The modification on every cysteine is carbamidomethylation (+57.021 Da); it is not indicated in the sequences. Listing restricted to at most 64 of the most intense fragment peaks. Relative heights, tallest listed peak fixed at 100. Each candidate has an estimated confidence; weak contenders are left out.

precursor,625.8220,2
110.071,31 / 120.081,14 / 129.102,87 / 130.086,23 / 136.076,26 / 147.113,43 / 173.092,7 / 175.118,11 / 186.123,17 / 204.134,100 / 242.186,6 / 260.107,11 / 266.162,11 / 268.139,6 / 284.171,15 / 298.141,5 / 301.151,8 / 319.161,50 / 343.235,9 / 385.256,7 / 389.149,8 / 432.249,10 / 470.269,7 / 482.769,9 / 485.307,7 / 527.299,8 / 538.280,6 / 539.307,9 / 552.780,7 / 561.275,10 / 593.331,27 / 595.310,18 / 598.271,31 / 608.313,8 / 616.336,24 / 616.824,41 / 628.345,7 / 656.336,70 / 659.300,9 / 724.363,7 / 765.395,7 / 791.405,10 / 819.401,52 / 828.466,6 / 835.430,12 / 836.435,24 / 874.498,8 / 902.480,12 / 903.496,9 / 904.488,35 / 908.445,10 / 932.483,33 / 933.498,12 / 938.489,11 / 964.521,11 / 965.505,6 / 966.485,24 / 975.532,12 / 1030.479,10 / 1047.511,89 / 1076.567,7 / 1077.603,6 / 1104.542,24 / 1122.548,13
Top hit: REALGEYLDGK
Match probability: 0.99
Modifications: none
Elemental formula: C54H87N15O19
Calculated monoisotopic mass: 1249.6303 Da
Cleavages seen: 8 of 10
Neutral mass: 1249.629 Da
Residues the ladder does not order: R1-E2, A3-L4
Assignments:
204.134: y2
1047.511: b9
129.102: y1-18
656.336: b6
819.401: b7
319.161: y3
147.113: y1
616.824: parent-18^2
904.488: a8
932.483: b8
136.076: imm(Y)
1104.542: b10
130.086: y1-17
595.310: y5
186.123: y2-18
432.249: y4
1030.479: b9-17
791.405: a7
527.299: b5
301.151: y3-18
628.345: a6
724.363: y6
552.780: b10^2
470.269: b4
965.505: y9
268.139: b2-18

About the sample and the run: Sample details: run type: standard. Peptides were fragmented with HCD. Sample: chemically synthesised peptides.